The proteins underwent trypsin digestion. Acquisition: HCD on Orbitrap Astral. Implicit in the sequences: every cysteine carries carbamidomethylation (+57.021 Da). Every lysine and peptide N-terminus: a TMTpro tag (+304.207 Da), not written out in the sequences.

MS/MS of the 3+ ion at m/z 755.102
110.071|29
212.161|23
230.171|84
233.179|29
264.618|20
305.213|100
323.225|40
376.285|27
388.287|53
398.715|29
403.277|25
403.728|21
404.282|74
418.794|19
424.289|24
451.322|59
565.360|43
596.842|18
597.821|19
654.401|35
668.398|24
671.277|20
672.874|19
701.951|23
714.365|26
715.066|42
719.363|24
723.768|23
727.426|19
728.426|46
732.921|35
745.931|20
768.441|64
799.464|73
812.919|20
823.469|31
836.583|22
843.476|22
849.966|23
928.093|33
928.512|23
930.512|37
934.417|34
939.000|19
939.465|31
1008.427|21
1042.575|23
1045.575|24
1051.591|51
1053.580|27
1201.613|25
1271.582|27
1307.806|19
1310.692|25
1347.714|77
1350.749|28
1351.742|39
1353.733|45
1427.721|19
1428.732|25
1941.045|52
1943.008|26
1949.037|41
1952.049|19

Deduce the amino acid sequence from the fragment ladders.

The precursor has m/z 755.102 and charge 3+, which gives a neutral mass of 2262.284 Da.

Here is the y series, read from the C-terminus and starting from water plus a proton (19.018):
y1 451.322: +432.304 = K(+304.21)
y2 565.360: +114.038 = N
y3 728.426: +163.066 = Y
y4 799.464: +71.038 = A
y5 928.512: +129.048 = E
y7 1201.613: +273.101 = perhaps C(+57.02) + L/I, or S + W (order unknown)
y9 1427.721: +226.108 = perhaps E + P (order unknown)
Interval from the last y ion to the full peptide (MH+): 835.57 = perhaps K(+304.21) + V, after taking off the terminal +304.21 (order unknown)

b-ion ladder, read starting at the N-terminus, from a single proton (1.007):
b1 404.282: +403.275 = V with the terminal +304.21
b2 836.583: +432.301 = K(+304.21)

The steps fix VK[gap 226.108][gap 273.101]EAYNK, where a mass stands for residues that they leave open.

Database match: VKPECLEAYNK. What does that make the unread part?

Gap 226.108 -> PE (226.095)
Gap 273.101 -> C[Carbamidomethyl]L (273.115)
The peptide's calculated mass is 2262.286 Da.

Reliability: 0.99
Ion assignments: 451.322: y1 +K | 565.360: y2 +N | 728.426: y3 +Y | 799.464: y4 +A | 928.512: y5 +E | 1201.613: y7 +CL | 1427.721: y9 +PE | 714.365: y9^2+ | 930.512: y10^2+ +K | 404.282: b1 +V | 836.583: b2 +K | 418.794: b2^2+ | 668.398: b6^2+ | 732.921: b7^2+ +E | 768.441: b8^2+ +A | 849.966: b9^2+ +Y | 376.285: a1 | 305.213: cleaved tag | 1428.732: y9 M+1